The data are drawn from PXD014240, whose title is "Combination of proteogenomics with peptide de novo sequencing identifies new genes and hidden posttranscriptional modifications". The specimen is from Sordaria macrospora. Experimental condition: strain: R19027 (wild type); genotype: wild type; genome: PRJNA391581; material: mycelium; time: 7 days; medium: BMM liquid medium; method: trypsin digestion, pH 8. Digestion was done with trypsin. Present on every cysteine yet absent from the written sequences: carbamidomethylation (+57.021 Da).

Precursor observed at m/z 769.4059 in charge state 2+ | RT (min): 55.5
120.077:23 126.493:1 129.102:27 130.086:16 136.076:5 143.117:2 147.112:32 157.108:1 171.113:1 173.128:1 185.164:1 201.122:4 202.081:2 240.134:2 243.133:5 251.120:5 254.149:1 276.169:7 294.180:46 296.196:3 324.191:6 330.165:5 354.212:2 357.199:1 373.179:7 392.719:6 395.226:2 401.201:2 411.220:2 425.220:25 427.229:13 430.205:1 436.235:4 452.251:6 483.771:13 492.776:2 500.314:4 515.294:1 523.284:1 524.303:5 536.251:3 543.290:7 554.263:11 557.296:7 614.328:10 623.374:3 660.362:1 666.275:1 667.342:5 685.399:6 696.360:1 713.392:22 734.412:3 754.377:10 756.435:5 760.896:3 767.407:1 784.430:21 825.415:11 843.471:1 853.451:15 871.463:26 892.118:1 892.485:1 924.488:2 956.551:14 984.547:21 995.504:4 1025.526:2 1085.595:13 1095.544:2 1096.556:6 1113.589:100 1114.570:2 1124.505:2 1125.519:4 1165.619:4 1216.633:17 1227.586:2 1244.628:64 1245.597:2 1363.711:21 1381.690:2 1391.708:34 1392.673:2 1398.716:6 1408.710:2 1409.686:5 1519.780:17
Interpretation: RSEGIAVASLEMFK
Estimated probability: 99%
Other candidates: none found
Cleavages seen: 12 of 13
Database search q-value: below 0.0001
From protein: Uncharacterized protein (SMACR_03939, A0A8S9A350)
Location: 211-224
Precursor neutral mass: 1536.797 Da
Residues the ladder does not order: S2-E3
Labelled peaks: 1113.589 [b11+]; 1244.628 [b12+]; 294.180 [y2+]; 1391.708 [b13+]; 147.112 [y1+]; 129.102 [y1-H2O+]; 871.463 [b9+]; 425.220 [y3+]; 713.392 [b7+]; 984.547 [b10+]; 784.430 [b8+]; 1216.633 [a12+]; 130.086 [y1-NH3+]; 853.451 [b9-H2O+]; 956.551 [a10+]; 483.771 [b10-H2O++]; 1085.595 [a11+]; 427.229 [b9-H2O++]; 554.263 [y4+]; 825.415 [y7+]; 614.328 [b6+]; 754.377 [y6+]; 276.169 [y2-H2O+]; 557.296 [b11++]; 373.179 [b3+]; 543.290 [b5+]; 392.719 [b8++]; 1096.556 [b11-NH3+]; 685.399 [a7+]; 756.435 [a8+]; 330.165 [internal-SLE]; 667.342 [y5+]; 243.133 [internal-LE]; 201.122 [internal-SL]; 436.235 [b9++]; 1165.619 [y11+]; 536.251 [y4-H2O+]; 760.896 [parent-NH3++]; 492.776 [b10++]; 924.488 [y8+]; 1227.586 [b12-NH3+]; 401.201 [internal-ASLE]; 1381.690 [y13+]; 143.117 [internal-GI-CO]; 843.471 [a9+]; 696.360 [b13++]; 357.199 [b7++]; 515.294 [a5+]; 171.113 [internal-GI]; 767.407 [b8-NH3+]; 173.128 [internal-SL-CO]; 430.205 [b4+]